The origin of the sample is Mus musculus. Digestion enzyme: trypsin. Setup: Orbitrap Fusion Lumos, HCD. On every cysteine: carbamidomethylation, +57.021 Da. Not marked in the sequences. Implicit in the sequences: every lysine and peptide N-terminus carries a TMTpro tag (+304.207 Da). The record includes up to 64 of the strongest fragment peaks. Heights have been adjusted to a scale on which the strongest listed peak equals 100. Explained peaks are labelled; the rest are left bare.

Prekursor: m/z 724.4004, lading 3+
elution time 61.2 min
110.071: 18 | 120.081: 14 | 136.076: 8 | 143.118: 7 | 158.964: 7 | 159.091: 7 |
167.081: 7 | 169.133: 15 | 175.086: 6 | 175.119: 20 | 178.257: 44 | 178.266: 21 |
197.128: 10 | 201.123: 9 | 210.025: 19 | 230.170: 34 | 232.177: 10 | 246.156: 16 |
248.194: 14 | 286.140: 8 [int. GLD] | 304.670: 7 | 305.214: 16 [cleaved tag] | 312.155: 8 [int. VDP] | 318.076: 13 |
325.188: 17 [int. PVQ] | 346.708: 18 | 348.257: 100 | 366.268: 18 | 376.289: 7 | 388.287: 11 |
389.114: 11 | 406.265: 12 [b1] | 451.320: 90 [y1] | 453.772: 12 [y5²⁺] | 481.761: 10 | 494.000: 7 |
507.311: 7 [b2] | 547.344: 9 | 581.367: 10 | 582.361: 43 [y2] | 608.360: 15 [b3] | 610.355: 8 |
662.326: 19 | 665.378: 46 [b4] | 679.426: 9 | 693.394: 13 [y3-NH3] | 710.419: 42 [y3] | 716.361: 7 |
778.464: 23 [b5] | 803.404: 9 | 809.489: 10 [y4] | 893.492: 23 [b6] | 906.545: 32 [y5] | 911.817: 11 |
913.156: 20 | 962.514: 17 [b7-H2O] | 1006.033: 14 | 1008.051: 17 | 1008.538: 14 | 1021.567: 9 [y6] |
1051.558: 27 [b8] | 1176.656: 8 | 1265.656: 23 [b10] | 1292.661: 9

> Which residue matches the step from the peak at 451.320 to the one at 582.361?
The step is 131.041; methionine (M) has residue mass 131.040 and matches it.

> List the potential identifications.
TTTGLDSAVDPVQMK
Confidence: 99%

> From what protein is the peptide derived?
ATP-dependent zinc metalloprotease YME1L1 (Yme1l1, O88967), residues 262 to 276.